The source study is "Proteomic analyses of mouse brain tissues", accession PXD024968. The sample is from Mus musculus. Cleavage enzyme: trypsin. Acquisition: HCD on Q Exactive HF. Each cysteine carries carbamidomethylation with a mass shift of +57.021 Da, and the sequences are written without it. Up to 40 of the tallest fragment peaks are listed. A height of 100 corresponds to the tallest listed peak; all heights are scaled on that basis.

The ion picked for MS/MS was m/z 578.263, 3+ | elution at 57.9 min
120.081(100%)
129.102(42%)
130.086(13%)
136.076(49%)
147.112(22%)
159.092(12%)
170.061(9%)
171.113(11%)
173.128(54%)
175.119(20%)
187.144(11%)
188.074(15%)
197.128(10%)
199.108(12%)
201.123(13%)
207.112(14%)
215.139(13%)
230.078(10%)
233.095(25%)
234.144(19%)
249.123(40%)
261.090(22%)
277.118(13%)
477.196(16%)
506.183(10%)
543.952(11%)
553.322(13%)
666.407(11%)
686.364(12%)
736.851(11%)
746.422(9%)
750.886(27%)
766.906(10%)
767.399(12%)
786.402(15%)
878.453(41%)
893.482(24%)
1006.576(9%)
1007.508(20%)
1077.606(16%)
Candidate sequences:
1. MEIDDLASNM(+15.99)EVISK with a sodium ion in place of a proton (+21.982 Da) (unlocalised) (about even)
Explained peaks: 129.10 is y1-H2O, 233.10 is a2, 147.11 is y1, 261.09 is b2, 234.14 is y2, 130.09 is y1-NH3, 215.14 is y4-NH3++, 736.85 is y13++